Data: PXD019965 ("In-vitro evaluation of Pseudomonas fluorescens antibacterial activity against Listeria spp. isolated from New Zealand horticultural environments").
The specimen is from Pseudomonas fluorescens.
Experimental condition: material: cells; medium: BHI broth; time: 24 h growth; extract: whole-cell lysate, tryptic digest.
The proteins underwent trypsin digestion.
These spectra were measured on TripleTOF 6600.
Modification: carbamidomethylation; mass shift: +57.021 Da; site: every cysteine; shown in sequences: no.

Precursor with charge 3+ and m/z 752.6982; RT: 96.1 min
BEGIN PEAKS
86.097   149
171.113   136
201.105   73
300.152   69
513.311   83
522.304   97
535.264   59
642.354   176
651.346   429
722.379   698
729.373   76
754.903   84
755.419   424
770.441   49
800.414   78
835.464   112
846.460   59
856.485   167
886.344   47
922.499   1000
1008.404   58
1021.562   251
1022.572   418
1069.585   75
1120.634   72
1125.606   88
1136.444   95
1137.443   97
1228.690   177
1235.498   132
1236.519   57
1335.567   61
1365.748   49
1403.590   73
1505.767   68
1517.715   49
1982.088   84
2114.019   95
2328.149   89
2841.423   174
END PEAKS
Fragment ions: y4 = 522.304; y5 +E = 651.346; y6 +A = 722.379; y7 +L = 835.464; y8 +S = 922.499; y9 +V = 1021.562; y10 +V = 1120.634; b10 = 1008.404; b11 +Q = 1136.444; b12 +V = 1235.498; b2-H2O = 201.105; b14-H2O = 1403.590; immonium L/I = 86.097; b11 iso1 = 1137.443
Assignment: FASTQGDDGEQVVSLAEYLAR
Confidence: 90%
Mods: none
Elemental formula: C97H150N26O36
Calculated mass: 2255.0706 Da
Error: +1.0 ppm
Stretches of unproven order: F1-E10, Y18-R21